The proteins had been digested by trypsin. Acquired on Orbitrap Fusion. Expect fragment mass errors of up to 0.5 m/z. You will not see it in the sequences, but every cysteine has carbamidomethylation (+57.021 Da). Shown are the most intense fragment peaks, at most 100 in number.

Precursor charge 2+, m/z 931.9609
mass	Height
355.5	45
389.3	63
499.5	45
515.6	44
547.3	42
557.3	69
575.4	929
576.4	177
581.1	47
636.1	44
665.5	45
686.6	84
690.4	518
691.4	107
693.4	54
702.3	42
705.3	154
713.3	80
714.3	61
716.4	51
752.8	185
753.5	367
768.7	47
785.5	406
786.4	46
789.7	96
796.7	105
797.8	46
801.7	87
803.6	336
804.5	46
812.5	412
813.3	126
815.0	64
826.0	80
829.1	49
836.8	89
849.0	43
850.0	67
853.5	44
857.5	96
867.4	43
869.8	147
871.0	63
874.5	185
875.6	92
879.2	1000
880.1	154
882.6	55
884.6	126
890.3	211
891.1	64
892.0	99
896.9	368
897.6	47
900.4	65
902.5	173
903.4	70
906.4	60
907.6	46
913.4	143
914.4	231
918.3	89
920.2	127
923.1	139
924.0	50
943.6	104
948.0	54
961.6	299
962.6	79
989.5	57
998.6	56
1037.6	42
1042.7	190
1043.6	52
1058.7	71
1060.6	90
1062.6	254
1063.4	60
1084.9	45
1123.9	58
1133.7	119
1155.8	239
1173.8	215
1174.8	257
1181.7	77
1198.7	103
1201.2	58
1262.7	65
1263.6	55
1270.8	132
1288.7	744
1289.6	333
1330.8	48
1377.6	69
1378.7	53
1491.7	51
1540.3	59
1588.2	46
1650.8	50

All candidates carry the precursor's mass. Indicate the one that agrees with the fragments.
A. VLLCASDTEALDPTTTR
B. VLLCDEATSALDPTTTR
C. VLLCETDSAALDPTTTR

Select B (VLLCDEATSALDPTTTR).

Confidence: very strong
Fragment assignments: 575.4 (y5); 690.4 (y6); 803.6 (y7); 874.5 (y8); 961.6 (y9); 1062.6 (y10); 1133.7 (y11); 1262.7 (y12); 1650.8 (y15); 826.0 (y15++); 882.6 (y16++); 902.5 (b8); 989.5 (b9); 1060.6 (b10); 1173.8 (b11); 1288.7 (b12); 557.3 (y5-H2O); 785.5 (y7-H2O); 857.5 (y8-NH3); 943.6 (y9-H2O); 702.3 (a6); 923.1 (precursor-H2O++); 576.4 (y5 isotope); 691.4 (y6 isotope); 804.5 (y7 isotope); 875.6 (y8 isotope); 903.4 (b8 isotope); 962.6 (y9 isotope); 1263.6 (y12 isotope); 1289.6 (b12 isotope)